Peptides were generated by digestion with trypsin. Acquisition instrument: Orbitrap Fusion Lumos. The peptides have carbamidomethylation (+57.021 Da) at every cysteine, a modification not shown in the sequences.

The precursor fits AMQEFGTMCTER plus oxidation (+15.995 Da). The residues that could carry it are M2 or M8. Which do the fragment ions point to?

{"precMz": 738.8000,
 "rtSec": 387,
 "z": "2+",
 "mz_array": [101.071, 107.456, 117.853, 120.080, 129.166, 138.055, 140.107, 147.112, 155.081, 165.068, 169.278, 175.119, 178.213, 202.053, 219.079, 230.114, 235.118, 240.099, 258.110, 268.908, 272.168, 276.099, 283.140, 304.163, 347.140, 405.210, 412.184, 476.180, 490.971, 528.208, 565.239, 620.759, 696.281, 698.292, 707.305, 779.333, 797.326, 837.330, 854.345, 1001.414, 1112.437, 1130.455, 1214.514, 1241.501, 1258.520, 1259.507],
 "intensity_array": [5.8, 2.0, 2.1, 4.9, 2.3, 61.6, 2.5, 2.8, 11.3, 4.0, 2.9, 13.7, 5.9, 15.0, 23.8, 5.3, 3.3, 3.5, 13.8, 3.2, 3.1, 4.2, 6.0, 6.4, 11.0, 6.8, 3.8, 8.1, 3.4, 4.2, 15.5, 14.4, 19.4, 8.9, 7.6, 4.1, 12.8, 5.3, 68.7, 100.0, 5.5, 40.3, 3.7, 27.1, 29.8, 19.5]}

The peptide is AM(ox)QEFGTMCTER, with the modification on M2. The observation of y7 at 854.345, y8 at 1001.414 and y9 at 1130.455 is consistent with M2 and inconsistent with M8.

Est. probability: 99%
Ions assigned: immonium Q at 101.071; immonium F at 120.080; b2-CH4SO at 155.081; y1 at 175.119; b2 at 219.079; int. QE-CO at 230.114; int. QE-H2O at 240.099; int. QE at 258.110; int. M(ox)Q at 276.099; b3-CH4SO at 283.140; y2 at 304.163; b3 at 347.140; y3 at 405.210; b4-CH4SO at 412.184; b4 at 476.180; y4 at 565.239; y10-H2O^2 at 620.759; y5 at 696.281; y6 at 797.326; y7-NH3 at 837.330; y7 at 854.345; y8 at 1001.414; y9-H2O at 1112.437; y9 at 1130.455; y10-NH3 at 1241.501; y10 at 1258.520